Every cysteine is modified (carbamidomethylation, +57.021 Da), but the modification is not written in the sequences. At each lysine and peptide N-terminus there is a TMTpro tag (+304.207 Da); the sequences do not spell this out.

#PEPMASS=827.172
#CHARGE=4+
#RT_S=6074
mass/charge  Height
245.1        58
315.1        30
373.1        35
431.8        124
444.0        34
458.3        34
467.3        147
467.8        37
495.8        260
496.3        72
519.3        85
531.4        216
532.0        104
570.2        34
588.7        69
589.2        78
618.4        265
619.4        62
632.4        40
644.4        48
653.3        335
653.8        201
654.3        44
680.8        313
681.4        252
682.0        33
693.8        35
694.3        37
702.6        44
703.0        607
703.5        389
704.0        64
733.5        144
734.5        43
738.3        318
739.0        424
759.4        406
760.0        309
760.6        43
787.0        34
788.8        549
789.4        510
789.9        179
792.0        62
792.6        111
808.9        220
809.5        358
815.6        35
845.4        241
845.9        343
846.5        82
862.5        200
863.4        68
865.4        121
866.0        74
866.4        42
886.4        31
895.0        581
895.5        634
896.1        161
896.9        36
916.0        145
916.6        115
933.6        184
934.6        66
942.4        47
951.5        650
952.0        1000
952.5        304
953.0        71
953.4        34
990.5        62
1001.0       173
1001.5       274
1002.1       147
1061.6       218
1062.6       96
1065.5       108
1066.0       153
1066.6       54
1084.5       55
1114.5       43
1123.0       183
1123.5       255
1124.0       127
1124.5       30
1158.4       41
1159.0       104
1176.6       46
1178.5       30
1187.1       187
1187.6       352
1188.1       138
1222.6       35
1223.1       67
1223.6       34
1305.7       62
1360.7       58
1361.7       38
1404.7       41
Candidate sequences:
  TLVDEAGADEVIVLTDPHYVEEFFHR (confidence 0.99)
Formula: C144[13C]7H226N34[15N]2O47; Calculated monoisotopic mass: 3304.6577 Da; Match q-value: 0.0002; Organism: Streptomyces formicae; Residues whose order the peaks leave open: T1-L2, H18-R26
Peak labels: b5++ = 431.8, b6++ = 467.3, b7++ = 495.8, b2 = 519.3, b8++ = 531.4, b3 = 618.4, b3 isotope = 619.4, y9++ = 632.4, y10++ = 680.8, b4 = 733.5, b4 isotope = 734.5, y11++ = 738.3, y12++ = 788.8, b13++ = 808.9, y13++ = 845.9, b5 = 862.5, b5 isotope = 863.4, b14++ = 865.4, y14++ = 895.0, b15++ = 916.0, b6 = 933.6, b6 isotope = 934.6, y15++ = 952.0, b7 = 990.5, y16++ = 1001.5, b8 = 1061.6, b8 isotope = 1062.6, y17++ = 1066.0, y18++ = 1123.5, y19++ = 1159.0, b9 = 1176.6, y20++ = 1187.6, y21++ = 1222.6, b10 = 1305.7, y10 = 1360.7, y10 isotope = 1361.7, b11 = 1404.7

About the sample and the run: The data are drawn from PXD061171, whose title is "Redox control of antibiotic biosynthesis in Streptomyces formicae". This sample is of Streptomyces formicae origin. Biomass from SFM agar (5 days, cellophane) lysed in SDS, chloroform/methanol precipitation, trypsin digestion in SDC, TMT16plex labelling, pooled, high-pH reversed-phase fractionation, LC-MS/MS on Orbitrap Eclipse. Sample details: material: whole-cell biomass; medium: SFM agar; time: 5 days growth. The digest was prepared with trypsin. The fragmentation method was CID, and the measurements were made on Orbitrap Eclipse. The fragment scans are low resolution (about ±0.5 m/z).